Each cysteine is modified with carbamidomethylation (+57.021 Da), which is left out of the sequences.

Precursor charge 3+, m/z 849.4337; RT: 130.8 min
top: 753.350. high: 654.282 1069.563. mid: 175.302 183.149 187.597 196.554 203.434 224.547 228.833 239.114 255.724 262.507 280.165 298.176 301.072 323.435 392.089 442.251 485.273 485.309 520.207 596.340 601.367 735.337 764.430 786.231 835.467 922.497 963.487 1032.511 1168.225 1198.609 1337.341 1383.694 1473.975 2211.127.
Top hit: THTQDAVPLSLGQEFSAYVQQVK (confidence 99%)
Chemical formula: C113H176N30O37
Monoisotopic mass: 2545.2813 Da
Precursor mass error: -0.8 ppm
Share of listed intensity explained: 68%
Observed mass: 2545.279 Da
Order not shown by the fragments: T1-H2, T3-A6, P8-L9, S10-L11, G12-Q13, V19-K23
Ions assigned: y5 at 601.367, y6 at 764.430, y7 at 835.467, y8 at 922.497, y9 at 1069.563, y10 at 1198.609, y12 at 1383.694, b2 at 239.114, b6 at 654.282, b7 at 753.350, b9 at 963.487, y4-NH3 at 485.273, b7-H2O at 735.337, b10-H2O at 1032.511, internal PLS-H2O at 280.165, internal PLS at 298.176, internal PLSLGQ at 596.340

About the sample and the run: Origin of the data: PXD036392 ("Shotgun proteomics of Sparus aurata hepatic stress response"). Sample species: Sparus aurata. The sample: material: liver; trial: net handling; time: 45 days. Digestion protease: trypsin. These spectra were measured on Q Exactive.